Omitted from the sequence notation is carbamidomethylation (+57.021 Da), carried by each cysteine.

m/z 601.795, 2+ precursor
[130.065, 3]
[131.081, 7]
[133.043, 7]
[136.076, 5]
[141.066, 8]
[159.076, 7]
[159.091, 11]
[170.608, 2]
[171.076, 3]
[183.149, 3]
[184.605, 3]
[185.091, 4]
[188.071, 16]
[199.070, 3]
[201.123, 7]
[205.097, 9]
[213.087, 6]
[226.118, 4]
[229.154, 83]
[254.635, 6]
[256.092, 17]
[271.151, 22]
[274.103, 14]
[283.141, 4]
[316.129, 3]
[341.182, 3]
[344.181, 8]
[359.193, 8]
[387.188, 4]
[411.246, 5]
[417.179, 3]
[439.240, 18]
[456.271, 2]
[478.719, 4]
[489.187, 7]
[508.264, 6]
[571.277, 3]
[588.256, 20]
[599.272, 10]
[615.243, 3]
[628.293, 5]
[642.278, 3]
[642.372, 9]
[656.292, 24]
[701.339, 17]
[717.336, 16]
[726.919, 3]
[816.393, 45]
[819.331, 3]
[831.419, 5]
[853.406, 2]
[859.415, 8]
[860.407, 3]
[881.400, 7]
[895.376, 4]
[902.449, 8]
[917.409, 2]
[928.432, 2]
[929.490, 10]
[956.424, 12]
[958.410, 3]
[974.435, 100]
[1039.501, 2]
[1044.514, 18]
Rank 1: GTDIVRGCDPL
Confidence in the match: 0.99
Theoretical neutral mass: 1201.5761 Da
Share of listed intensity explained: 52%
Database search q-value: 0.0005
Taxon: Mus musculus
Observed mass: 1201.575 Da
Specificity: one end was not made by the enzyme
Matched peaks:
131.081 a2
133.043 C(cam) immonium
141.066 b2-H2O
159.076 b2
185.091 internal DP-CO
213.087 internal DP
229.154 y2
256.092 b3-H2O
274.103 b3
344.181 y3
359.193 a4
387.188 b4
478.719 b9-H2O^2+
489.187 internal RGCD
717.336 y6
831.419 a8
859.415 b8
929.490 y8
956.424 b9-H2O
974.435 b9
1044.514 y9

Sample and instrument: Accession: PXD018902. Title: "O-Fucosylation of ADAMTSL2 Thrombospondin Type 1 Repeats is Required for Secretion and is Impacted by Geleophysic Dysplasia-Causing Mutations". Biological source: Mus musculus. Conditions of this sample: strain: HEK293T (expression host); material: purified recombinant ADAMTSL2-Myc-6xHis protein. Proteolysis was carried out with chymotrypsin. Which instrument and fragmentation? Q Exactive and HCD.